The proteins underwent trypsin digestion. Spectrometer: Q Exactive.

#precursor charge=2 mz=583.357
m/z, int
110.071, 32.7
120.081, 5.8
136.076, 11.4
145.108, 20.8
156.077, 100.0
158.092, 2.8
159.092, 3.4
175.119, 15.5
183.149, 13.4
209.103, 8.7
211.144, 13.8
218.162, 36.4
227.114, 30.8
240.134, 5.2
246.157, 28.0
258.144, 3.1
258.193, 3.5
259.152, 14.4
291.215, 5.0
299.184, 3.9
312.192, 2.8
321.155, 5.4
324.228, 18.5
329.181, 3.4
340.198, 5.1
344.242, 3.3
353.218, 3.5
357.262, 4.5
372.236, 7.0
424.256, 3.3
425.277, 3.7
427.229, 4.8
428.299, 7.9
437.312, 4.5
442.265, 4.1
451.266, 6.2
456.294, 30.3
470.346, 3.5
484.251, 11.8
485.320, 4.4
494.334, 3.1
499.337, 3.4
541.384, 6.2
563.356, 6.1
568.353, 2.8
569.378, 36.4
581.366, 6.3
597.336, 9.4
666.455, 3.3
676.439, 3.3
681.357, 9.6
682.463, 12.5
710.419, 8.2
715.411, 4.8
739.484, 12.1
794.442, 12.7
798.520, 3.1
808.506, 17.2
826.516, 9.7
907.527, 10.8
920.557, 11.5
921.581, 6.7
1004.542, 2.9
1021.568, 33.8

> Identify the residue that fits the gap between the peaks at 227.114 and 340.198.
The spacing comes out at 113.084. That corresponds to leucine or isoleucine (L/I), residue mass 113.084.

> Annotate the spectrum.
- 156.077: y1+
- 218.162: a1+
- 569.378: b4+
- 110.071: H immonium
- 227.114: y2+
- 456.294: b3+
- 246.157: b1+
- 145.108: tag ion
- 324.228: internal-PIL
- 808.506: b7-H2O+
- 211.144: internal-PI
- 183.149: internal-PI-CO
- 682.463: b5+
- 739.484: b6+
- 484.251: y5+
- 920.557: y9+
- 826.516: b7+
- 597.336: y6+
- 209.103: y2-H2O+
- 710.419: y7+
- 428.299: a3+
- 921.581: b8-H2O+
- 581.366: internal-PILLGS
- 541.384: a4+
- 240.134: internal-LGS-H2O
- 340.198: y3+
- 427.229: y4+
- 437.312: internal-PILL
- 329.181: internal-GSLA
- 258.144: internal-LGS
- 494.334: internal-PILLG
- 798.520: a7+

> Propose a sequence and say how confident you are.
(itraq4)-TPILLGSLAH (99%)

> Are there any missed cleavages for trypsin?
Count: 0.